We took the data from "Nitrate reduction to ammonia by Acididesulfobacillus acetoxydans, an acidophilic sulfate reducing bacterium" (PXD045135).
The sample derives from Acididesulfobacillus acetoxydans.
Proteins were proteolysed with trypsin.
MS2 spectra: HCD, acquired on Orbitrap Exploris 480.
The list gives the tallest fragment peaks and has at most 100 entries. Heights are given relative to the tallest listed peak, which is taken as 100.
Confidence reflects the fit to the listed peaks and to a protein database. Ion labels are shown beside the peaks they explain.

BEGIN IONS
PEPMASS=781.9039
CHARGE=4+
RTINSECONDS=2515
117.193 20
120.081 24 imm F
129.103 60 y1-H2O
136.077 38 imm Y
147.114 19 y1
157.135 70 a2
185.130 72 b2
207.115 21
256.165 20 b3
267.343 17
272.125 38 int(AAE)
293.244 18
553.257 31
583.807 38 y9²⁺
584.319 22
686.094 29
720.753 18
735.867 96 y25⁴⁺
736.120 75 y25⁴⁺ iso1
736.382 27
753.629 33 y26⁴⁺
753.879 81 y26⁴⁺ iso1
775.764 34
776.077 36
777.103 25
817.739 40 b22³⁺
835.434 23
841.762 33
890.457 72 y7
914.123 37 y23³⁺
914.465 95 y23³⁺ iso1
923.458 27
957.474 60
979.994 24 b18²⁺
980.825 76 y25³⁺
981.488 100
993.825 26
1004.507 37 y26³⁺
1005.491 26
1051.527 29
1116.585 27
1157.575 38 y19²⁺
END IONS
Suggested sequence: LAAEAFAHTAEYDRLIADYLESRLEEK
Assignment confidence: very likely, 90%
Modifications: none
Molecular formula: C139H214N36O46
Precursor mass error: +11.3 ppm
Intensity explained: 63%
Backbone bonds with an ion: 9 of 26
Protein match: Bifunctional purine biosynthesis protein PurH (purH, A0A8S0VWK8)
Protein positions: 170-196
Precursor neutral mass: 3123.586 Da